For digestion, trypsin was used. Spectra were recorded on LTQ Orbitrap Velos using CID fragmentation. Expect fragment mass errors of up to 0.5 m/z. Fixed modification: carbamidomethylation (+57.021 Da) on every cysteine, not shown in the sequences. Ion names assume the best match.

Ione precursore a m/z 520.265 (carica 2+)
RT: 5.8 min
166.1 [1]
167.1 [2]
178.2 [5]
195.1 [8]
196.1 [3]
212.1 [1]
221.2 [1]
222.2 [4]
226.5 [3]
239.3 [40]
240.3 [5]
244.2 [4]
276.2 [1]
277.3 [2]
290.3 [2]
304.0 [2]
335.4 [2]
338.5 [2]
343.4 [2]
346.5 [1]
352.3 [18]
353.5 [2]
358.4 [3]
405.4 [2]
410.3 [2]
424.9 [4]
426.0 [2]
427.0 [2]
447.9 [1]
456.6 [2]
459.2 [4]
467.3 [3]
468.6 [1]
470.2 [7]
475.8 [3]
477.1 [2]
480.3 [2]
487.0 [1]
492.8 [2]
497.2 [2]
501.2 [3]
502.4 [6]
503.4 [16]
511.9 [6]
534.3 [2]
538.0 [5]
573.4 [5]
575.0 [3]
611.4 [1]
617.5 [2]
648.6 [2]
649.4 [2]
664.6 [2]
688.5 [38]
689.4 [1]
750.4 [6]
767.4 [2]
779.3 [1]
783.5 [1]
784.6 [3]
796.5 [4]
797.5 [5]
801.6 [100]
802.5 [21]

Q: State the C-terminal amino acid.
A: K, that is, lysine.

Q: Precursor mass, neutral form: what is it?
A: 1038.515 Da, found by subtracting 1.00728 from the m/z and multiplying the difference by 2.

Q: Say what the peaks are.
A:
244.2 y2
358.4 y3
573.4 y5
688.5 y6
801.6 y7
239.3 b2
352.3 b3
467.3 b4
796.5 b7
784.6 y7-NH3
689.4 y6 13C
802.5 y7 13C

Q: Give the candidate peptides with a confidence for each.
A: THIDNTNPK
Match probability: 0.99
Not ruled out: nothing close

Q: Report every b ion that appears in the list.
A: b2, b3, b4 and b7.

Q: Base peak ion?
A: The peak at m/z 801.6 belongs to y7, i.e. the last 7 residues (IDNTNPK), charge 1+.